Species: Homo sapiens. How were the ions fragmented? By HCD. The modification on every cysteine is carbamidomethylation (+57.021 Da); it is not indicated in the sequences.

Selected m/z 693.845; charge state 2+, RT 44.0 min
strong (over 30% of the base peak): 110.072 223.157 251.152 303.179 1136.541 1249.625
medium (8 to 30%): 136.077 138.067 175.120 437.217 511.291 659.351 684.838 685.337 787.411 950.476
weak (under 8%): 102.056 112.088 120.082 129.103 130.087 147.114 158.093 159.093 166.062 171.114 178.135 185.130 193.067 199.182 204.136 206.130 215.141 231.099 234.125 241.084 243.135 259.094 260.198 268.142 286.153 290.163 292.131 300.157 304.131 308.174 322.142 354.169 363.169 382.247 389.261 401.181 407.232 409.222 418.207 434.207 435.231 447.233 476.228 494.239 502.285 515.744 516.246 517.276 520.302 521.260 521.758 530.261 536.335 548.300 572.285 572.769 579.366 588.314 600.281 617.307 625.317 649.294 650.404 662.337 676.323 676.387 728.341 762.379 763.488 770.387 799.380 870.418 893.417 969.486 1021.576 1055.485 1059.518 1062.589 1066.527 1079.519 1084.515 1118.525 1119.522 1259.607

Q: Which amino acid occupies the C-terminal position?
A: R (arginine).

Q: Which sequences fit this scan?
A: HLGEYQAAVDGAR
Certainty: firm
Other candidates: none

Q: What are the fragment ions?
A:
1136.54	y11
110.07	Imm-H
251.15	b2
223.16	a2
303.18	y3
1249.63	y12
950.48	y9
659.35	y7
685.34	precursor-NH3++
175.12	y1
684.84	precursor-H2O++
787.41	y8
437.22	b4
136.08	Imm-Y
1079.52	y10
1084.52	b10
290.16	b3-H2O
588.31	y6
418.21	y4
308.17	b3
600.28	b5
728.34	b6
572.29	a5
799.38	b7
870.42	b8
517.28	y5
102.06	Imm-E
158.09	y1-NH3
1119.52	y11-NH3
292.13	int YQ
770.39	y8-NH3
286.15	y3-NH3
171.11	int LG
409.22	a4
401.18	y4-NH3
434.21	int YQAA
300.16	int LGE
969.49	b9
625.32	y12++
363.17	int YQA
1118.53	y11-H2O
112.09	Imm-R-NH3

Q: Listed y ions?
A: y1, y3, y4, y5, y6, y7, y8, y9, y10, y11 and y12.

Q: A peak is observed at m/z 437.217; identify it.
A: m/z 437.217 = b4; the first 4 residues (HLGE), charge 1+.